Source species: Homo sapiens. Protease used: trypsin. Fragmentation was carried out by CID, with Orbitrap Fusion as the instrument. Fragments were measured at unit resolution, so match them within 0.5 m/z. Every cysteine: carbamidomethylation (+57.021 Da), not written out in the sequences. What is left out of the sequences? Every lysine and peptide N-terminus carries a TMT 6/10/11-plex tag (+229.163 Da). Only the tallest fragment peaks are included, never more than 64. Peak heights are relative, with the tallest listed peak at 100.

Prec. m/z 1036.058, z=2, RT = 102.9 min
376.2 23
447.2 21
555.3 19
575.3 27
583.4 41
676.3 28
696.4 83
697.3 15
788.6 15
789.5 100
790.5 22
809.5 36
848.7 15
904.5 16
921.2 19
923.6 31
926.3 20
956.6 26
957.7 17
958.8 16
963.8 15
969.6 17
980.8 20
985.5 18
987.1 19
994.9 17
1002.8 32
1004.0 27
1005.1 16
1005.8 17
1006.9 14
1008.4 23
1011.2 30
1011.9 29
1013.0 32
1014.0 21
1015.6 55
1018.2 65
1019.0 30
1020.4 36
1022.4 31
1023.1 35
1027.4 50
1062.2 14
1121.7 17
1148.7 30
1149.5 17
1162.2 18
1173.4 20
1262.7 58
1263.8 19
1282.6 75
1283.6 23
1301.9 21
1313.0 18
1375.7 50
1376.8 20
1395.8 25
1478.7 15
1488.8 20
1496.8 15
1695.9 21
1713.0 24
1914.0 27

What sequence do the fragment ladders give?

The neutral mass of the precursor (m/z 1036.058, 2+) is 2070.101 Da.

Reading from the C-terminal end, the y series starts at water plus a proton (19.018):
y1 376.2: +357.2 = K(+229.16)
y2 447.2: +71.0 = A
y4 676.3: +229.1 = a gap (could be D + N, or Q + T, in either order)
y5 789.5: +113.2 = L/I
y6 904.5: +115.0 = D
y8 1148.7: +244.2 = a gap (could be D + E, or F + P, or L/I + M, or M(+15.99) + P, in either order)
y9 1262.7: +114.0 = N
y10 1375.7: +113.0 = L/I
y11 1488.8: +113.1 = L/I
y13 1713.0: +224.2 = a gap (could be H + S, in either order)
What remains between the final y ion and the whole peptide (MH+)? 358.1 = E with the terminal +229.16

b ladder (N-terminus first), start = proton (1.007):
b? 583.4: +582.4 = a gap of unknown composition
b? 696.4: +113.0 = L/I
b? 809.5: +113.1 = L/I
b? 923.6: +114.1 = N
b? 1282.6: +359.0 = a gap of unknown composition
b? 1395.8: +113.2 = L/I
b? 1496.8: +101.0 = T
b? 1695.9: +199.1 = a gap (could be A + Q, in either order)
Between the last b ion and the whole peptide (MH+ - H2O): 357.2 = K(+229.16)

The complement of y 447.2 lies 128.1 from b 1496.8: Q

Reading, N- to C-terminus: E<gap 224.2>LLN<gap 244.2>DLTQAK (unresolved stretches are given as masses). I and L are not distinguished.

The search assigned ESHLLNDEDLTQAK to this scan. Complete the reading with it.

224.2: SH, 224.091 by calculation
244.2: DE, 244.070 by calculation
The peptide's calculated mass is 2070.100 Da.

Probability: 0.99
Peaks accounted for: 376.2 = y1 | 447.2 = y2 | 676.3 = y4 | 789.5 = y5 | 904.5 = y6 | 1148.7 = y8 | 1262.7 = y9 | 1375.7 = y10 | 1488.8 = y11 | 1713.0 = y13 | 583.4 = b3 | 696.4 = b4 | 809.5 = b5 | 923.6 = b6 | 1282.6 = b9 | 1395.8 = b10 | 1496.8 = b11 | 1695.9 = b13 | 555.3 = a3 | 1027.4 = p-H2O++ | 697.3 = b4 isotope | 790.5 = y5 isotope | 1149.5 = y8 isotope | 1263.8 = y9 isotope | 1283.6 = b9 isotope | 1376.8 = y10 isotope